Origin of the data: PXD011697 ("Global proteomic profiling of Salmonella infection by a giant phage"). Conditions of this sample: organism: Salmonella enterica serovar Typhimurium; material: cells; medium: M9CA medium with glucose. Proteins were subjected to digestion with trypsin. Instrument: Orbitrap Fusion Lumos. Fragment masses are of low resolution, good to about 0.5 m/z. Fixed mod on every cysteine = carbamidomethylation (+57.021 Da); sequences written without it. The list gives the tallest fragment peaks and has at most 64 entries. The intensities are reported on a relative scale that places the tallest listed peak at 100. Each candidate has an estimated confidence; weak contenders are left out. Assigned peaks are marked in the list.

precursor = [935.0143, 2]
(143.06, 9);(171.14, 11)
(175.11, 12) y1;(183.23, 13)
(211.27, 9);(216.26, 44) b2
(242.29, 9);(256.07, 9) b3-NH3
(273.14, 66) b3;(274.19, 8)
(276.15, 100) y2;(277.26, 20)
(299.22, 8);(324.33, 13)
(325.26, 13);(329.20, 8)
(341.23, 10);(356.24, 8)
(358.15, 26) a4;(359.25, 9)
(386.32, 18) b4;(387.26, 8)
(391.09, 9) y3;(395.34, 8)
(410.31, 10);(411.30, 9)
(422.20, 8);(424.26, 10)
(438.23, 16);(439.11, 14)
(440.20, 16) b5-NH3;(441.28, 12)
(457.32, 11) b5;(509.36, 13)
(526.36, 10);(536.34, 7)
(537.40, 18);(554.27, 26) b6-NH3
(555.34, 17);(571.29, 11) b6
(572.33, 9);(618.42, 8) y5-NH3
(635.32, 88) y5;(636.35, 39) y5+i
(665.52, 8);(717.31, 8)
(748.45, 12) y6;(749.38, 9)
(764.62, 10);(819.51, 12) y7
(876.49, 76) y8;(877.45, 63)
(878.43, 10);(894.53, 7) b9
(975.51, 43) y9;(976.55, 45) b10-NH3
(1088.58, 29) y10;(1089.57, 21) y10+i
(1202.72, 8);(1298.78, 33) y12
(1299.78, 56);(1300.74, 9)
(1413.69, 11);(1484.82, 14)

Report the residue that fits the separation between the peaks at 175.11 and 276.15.
Delta = 101.04; match: threonine (T) (residue mass 101.05).

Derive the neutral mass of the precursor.
Computed: 1868.014 Da. Method: (m/z − 1.00728) × 2.

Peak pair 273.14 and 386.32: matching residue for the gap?
Subtraction gives 113.18, which matches the residue mass of leucine or isoleucine (L/I) (113.08).

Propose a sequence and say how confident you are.
SQGIANPILVGAIPFDTR (almost certain, 99%)

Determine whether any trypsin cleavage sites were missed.
There are none.

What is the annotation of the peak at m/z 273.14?
It is b3 at m/z 273.14: the first 3 residues (SQG), charge 1+.

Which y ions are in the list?
y1, y2, y3, y5, y6, y7, y8, y9, y10 and y12.

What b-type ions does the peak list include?
b2, b3, b4, b5, b6 and b9.